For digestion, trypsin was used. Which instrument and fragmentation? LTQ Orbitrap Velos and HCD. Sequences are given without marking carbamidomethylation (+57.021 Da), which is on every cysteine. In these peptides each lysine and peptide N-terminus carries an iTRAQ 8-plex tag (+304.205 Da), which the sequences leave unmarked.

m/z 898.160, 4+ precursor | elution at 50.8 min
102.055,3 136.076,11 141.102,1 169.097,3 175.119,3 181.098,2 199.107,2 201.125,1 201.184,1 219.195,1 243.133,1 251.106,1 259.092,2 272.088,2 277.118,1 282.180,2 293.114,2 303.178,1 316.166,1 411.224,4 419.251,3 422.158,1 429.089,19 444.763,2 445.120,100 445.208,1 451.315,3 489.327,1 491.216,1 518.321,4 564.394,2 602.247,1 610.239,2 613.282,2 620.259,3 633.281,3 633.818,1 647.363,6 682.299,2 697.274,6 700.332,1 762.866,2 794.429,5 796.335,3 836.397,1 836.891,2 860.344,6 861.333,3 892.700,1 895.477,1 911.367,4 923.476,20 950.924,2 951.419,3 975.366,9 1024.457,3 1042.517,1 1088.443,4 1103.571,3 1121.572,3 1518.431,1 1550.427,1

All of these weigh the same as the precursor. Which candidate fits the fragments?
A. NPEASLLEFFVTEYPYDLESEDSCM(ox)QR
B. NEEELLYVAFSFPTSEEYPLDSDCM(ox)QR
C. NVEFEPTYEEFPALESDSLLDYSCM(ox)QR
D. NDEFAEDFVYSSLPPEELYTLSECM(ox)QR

Selected: C, NVEFEPTYEEFPALESDSLLDYSCM(ox)QR. The matched b and y ions number 5 for A, 4 for B, 15 for C and 6 for D.

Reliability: 0.99
What each peak is:
y1	175.119
y2	303.178
y4	610.239
y5	697.274
y6	860.344
y7	975.366
y8	1088.443
y16^2+	950.924
y17^2+	1024.457
b1	419.251
b2	518.321
b3	647.363
b4	794.429
b5	923.476
b7	1121.572
y5-CH4SO	633.281
y6-CH4SO	796.335
y6-NH3^2+	422.158
y7-CH4SO	911.367
b7-H2O	1103.571
a5	895.477
int(PAL)	282.180
int(FPA)	316.166
int(PALE)	411.224
int(EFPA)	445.208
int(EPTY)	491.216
int(PALESD)	613.282
int(PTYEE)	620.259
imm E	102.055
imm Y	136.076
y6 isotope	861.333
y16^2+ isotope	951.419